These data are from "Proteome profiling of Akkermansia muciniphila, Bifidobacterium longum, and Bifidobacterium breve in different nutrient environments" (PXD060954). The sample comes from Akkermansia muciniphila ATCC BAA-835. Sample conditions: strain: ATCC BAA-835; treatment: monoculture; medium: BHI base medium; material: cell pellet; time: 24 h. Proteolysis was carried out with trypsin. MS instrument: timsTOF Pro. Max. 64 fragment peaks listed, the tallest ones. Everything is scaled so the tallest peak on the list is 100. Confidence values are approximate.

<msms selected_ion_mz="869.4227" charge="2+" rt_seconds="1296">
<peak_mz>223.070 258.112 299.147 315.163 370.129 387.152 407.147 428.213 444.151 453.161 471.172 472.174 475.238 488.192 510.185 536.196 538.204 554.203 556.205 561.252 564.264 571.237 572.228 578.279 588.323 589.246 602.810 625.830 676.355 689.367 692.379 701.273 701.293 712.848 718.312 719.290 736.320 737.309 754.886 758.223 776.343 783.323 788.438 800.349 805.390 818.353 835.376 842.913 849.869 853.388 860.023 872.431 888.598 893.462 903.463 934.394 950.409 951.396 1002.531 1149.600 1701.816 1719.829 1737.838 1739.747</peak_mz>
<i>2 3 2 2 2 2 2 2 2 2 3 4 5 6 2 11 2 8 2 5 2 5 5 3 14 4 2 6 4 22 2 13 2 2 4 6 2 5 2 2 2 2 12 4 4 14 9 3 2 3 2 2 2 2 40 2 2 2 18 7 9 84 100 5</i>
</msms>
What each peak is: 475.24 = y3, 588.32 = y4, 689.37 = y5, 788.44 = y6, 903.46 = y7, 1002.53 = y8, 1149.60 = y9, 625.83 = y10++, 676.36 = y11++, 805.39 = y13++, 258.11 = b2, 387.15 = b3, 488.19 = b4, 589.25 = b5, 736.32 = b6, 835.38 = b7, 950.41 = b8, 370.13 = b3-NH3, 471.17 = b4-NH3, 571.24 = b5-H2O, 572.23 = b5-NH3, 718.31 = b6-H2O, 719.29 = b6-NH3, 818.35 = b7-NH3, 561.25 = a5, 1737.84 = precursor
Match: QEETTFVDVTLWNR - high, 99%
Modifications: none | Molecular formula: C77H116N20O26 | Theoretical neutral mass: 1736.8370 Da | Precursor mass error: -3.5 ppm | Bonds covered: 11 of 13 | From protein: Single-stranded DNA-binding protein (Amuc_1863, B2UN66) | Protein positions: 47-60 | Measured neutral mass: 1736.831 Da